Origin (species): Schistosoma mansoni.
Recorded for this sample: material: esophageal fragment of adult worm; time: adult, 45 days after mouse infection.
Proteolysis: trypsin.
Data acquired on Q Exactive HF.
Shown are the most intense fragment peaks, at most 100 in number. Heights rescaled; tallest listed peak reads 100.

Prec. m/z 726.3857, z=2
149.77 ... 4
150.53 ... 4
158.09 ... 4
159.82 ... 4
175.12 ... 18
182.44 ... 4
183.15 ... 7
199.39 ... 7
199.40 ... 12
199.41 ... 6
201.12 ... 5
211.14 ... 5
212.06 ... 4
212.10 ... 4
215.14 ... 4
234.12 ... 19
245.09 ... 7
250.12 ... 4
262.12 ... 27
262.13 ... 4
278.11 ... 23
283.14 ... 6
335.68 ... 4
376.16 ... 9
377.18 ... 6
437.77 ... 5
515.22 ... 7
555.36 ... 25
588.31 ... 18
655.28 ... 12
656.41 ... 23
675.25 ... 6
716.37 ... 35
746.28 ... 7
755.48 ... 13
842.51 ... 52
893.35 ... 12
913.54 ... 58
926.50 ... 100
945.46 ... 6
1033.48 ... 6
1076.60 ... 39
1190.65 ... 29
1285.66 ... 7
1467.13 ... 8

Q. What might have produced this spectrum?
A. NFNYASVTPGLIR
Certainty: 0.99

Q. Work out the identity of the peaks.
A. 913.54: y9 | 842.51: y8 | 1076.60: y10 | 1190.65: y11 | 262.12: b2 | 555.36: y5 | 278.11: NY internal | 656.41: y6 | 234.12: a2 | 175.12: y1 | 755.48: y7 | 376.16: b3 | 245.09: b2-NH3 | 1033.48: b10-H2O | 201.12: VT internal | 250.12: NY-CO internal | 158.09: y1-NH3

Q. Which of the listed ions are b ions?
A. b2 and b3.

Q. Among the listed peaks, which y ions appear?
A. y1, y5, y6, y7, y8, y9, y10 and y11.

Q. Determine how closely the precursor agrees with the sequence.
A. Calculation gives m/z 726.3857, hence an error of 0.0 ppm.